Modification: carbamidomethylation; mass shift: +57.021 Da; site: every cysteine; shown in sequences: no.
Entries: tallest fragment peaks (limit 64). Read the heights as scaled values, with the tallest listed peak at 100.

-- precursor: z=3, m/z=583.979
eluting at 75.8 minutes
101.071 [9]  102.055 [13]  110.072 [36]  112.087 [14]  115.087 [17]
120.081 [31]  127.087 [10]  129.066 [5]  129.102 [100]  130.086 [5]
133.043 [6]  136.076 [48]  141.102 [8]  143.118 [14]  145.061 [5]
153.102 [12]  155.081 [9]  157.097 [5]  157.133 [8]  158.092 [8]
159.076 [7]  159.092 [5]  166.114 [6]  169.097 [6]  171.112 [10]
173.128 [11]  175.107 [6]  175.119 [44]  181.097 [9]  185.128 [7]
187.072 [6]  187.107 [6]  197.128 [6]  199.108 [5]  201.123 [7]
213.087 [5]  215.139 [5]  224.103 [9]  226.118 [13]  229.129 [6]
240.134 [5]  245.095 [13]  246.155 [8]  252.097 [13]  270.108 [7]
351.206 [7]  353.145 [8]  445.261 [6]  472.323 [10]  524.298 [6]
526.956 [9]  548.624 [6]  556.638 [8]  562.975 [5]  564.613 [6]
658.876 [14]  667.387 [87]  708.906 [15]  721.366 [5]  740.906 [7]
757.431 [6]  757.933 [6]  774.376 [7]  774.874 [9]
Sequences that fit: {"DGPM(ox)PQTREHLLLAR": "highly likely, 90%"}
Elemental formula: C74H124N24O23S
From protein: Elongation factor Tu, mitochondrial (TUFM, P49411)
Ions assigned: 175.119 y1, 246.155 y2, 472.323 y4, 667.387 y11^2, 740.906 y12^2, 270.108 b3, 158.092 y1-NH3, 229.129 y2-NH3, 658.876 y11-NH3^2, 708.906 y12-CH4SO^2, 252.097 b3-H2O, 353.145 b4-CH4SO, 145.061 a2, 101.071 immonium Q, 102.055 immonium E, 110.072 immonium H, 112.087 immonium R-NH3

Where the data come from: Source species: Homo sapiens. Experimental condition: method: Q Exactive, nanoUPLC C18, data-dependent MS/MS; material: archaeological dental calculus; extract: FASP tryptic peptides. The spectra were recorded with HCD fragmentation.